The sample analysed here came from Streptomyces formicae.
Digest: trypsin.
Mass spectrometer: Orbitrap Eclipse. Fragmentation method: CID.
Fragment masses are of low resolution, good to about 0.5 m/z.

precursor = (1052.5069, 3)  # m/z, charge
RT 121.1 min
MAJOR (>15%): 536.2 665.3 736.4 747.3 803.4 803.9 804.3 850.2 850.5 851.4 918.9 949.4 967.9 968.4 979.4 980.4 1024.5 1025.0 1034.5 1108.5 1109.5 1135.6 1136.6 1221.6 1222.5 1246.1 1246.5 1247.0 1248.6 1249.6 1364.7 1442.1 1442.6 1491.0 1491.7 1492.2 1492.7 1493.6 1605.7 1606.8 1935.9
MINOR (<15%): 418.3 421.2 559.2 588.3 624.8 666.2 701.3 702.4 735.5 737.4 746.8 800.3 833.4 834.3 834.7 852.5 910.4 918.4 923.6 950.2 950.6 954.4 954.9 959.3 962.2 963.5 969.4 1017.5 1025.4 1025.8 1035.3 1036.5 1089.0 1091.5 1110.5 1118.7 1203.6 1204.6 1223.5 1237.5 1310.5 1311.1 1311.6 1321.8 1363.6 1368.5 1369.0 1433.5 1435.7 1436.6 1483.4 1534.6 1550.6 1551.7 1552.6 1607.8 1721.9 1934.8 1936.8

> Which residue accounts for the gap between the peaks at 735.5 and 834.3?
That is a gap of 98.8, so it matches valine (V) (residue mass 99.1).

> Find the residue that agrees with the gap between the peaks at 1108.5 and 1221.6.
That is a gap of 113.1, so it matches leucine or isoleucine (L/I) (residue mass 113.1).

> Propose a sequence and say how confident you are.
[TMTpro]-LSDDVDSVLDEIDDVLEENAEDFVR (99%)

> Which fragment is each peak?
418.3 -> b1 | 421.2 -> y3 | 536.2 -> y4 | 624.8 -> b9(2+) | 665.3 -> y5 | 666.2 -> y5 M+1 | 735.5 -> b4 | 736.4 -> y6 | 737.4 -> y6 M+1 | 803.4 -> b12(2+) | 833.4 -> y7-17 | 834.3 -> b5 | 850.5 -> y7 | 918.9 -> b14(2+) | 949.4 -> b6 | 950.2 -> b6 M+1 | 954.4 -> y16(2+) | 968.4 -> b15(2+) | 979.4 -> y8 | 980.4 -> y8 M+1 | 1024.5 -> b16(2+) | 1089.0 -> b17(2+) | 1091.5 -> y9-17 | 1108.5 -> y9 | 1135.6 -> b8 | 1136.6 -> b8 M+1 | 1203.6 -> y10-18 | 1221.6 -> y10 | 1222.5 -> y10 M+1 | 1246.5 -> b20(2+) | 1248.6 -> b9 | 1249.6 -> b9 M+1 | 1310.5 -> b21(2+) | 1363.6 -> b10 | 1368.5 -> b22(2+) | 1435.7 -> y12 | 1442.1 -> b23(2+) | 1491.7 -> b24(2+) | 1550.6 -> y13 | 1605.7 -> b12 | 1606.8 -> b12 M+1 | 1934.8 -> b15 | 1935.9 -> b15 M+1

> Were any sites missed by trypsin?
None were missed.

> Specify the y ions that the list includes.
y3, y4, y5, y6, y7, y8, y9, y10, y12, y13 and y16.